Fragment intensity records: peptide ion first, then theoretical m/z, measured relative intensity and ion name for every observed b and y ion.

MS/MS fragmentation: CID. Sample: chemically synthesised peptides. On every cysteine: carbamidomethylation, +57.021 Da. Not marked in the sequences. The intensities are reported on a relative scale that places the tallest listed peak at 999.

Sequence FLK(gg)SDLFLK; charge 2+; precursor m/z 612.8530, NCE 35
260.20	70	y2
261.16	130	b2
407.27	110	y3
482.78	879	y7++
503.30	649	b3
520.35	230	y4
539.32	270	y8++
539.80	100	b8++
590.33	50	b4
635.38	120	y5
705.36	140	b5
722.41	999	y6
818.44	120	b6
964.55	779	y7
965.51	360	b7
1077.63	20	y8
1078.59	170	b8

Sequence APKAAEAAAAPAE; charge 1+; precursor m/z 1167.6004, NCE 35
368.23	10	b4
439.27	20	b5
568.31	40	b6
639.35	70	b7
710.38	120	b8
781.42	220	b9
852.46	999	b10
949.51	20	b11
999.51	70	y11
1020.55	70	b12

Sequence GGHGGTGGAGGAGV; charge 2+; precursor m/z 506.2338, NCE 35
175.11	233	y2
246.14	137	y3
252.11	27	b3
303.17	82	y4
309.13	41	b4
355.15	14	b10++
360.19	178	y5
366.15	14	b5
383.66	96	b11++
419.18	643	b12++
431.22	82	y6
447.69	534	b13++
449.21	55	y12++
467.20	205	b6
477.72	82	y13++
488.25	999	y7
524.22	123	b7
545.27	82	y8
581.24	68	b8
646.32	27	y9
652.28	370	b9
703.34	14	y10
709.30	246	b10
760.36	27	y11
766.32	356	b11
837.36	862	b12
894.38	178	b13